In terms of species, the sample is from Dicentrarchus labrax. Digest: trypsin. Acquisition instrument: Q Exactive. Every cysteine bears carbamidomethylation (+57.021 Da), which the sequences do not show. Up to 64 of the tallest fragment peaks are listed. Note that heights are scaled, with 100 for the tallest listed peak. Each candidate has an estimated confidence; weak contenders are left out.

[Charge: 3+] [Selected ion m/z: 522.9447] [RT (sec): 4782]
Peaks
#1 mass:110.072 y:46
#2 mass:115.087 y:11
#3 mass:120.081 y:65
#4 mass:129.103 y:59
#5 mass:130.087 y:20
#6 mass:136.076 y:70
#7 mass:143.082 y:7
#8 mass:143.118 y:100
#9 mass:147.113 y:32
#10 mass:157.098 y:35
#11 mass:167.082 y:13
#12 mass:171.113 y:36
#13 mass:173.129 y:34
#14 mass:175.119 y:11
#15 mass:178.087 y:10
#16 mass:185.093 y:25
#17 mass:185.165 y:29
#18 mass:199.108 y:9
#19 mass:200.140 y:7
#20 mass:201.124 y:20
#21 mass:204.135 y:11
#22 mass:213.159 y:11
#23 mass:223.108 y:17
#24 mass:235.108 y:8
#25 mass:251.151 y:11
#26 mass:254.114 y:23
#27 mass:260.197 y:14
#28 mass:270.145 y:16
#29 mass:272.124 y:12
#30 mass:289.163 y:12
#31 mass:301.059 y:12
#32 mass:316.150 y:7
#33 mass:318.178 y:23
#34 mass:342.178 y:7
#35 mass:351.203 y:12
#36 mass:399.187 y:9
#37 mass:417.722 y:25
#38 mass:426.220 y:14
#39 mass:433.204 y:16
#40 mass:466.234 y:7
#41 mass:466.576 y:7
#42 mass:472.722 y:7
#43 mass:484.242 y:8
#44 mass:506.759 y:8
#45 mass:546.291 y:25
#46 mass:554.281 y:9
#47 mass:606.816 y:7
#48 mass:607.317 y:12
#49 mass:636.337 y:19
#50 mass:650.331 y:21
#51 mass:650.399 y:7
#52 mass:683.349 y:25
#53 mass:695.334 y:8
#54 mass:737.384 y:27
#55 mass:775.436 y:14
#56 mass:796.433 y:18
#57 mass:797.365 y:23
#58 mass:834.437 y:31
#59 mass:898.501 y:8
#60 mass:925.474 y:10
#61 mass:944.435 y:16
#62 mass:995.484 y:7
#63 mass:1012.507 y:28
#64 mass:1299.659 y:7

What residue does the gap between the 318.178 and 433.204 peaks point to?
The match is aspartate (D): gap 115.026, residue mass 115.027.

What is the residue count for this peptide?
It has 15 residues.

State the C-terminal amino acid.
K = lysine.

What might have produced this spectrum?
GLPSSLSELHLDGNK
P(correct): 0.99

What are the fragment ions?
{"imm(H)": 110.072, "y1-H2O": 129.103, "y1-NH3": 130.087, "a2": 143.118, "y1": 147.113, "b2": 171.113, "int. PSS-H2O": 254.114, "int. PSS": 272.124, "y3": 318.178, "y6++": 342.178, "y4": 433.204, "y9++": 506.759, "y5": 546.291, "y11++": 606.816, "y12++": 650.331, "y6": 683.349, "y7": 796.433, "y8": 925.474, "y9-NH3": 995.484, "y9": 1012.507, "y12": 1299.659}